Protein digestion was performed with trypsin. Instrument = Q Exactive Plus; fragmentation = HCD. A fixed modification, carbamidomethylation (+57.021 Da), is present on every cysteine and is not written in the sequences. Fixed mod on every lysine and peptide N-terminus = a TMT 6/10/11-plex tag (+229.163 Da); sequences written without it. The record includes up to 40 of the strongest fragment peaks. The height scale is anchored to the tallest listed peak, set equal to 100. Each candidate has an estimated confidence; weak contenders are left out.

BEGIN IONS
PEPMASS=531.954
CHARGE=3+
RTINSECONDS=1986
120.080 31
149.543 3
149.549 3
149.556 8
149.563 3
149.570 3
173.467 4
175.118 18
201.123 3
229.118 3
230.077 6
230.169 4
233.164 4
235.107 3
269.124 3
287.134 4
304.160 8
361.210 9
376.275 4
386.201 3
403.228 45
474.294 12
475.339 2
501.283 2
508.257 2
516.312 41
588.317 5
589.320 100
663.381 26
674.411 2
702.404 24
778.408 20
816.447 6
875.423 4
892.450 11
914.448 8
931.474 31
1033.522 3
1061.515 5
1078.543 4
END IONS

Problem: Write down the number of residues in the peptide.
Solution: 11 amino acid residues.

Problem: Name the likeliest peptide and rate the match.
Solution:
1) MLDINDFIVER - 99%

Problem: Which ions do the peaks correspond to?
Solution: immonium F = 120.080; y(1) = 175.118; int(LD-CO) = 201.123; int(LD) = 229.118; int(ND) = 230.077; intact tag = 230.169; y(2)-NH3 = 287.134; y(2) = 304.160; b(1) = 361.210; y(3)-NH3 = 386.201; y(3) = 403.228; b(2) = 474.294; y(4) = 516.312; b(3) = 589.320; y(5) = 663.381; a(4) = 674.411; b(4) = 702.404; y(6) = 778.408; b(5) = 816.447; y(7)-NH3 = 875.423; y(7) = 892.450; b(6)-NH3 = 914.448; b(6) = 931.474; b(7)-NH3 = 1061.515; b(7) = 1078.543

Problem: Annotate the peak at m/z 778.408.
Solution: The peak at m/z 778.408 belongs to y(6), i.e. the last 6 residues (DFIVER), charge 1+.

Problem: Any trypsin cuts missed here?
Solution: It has none.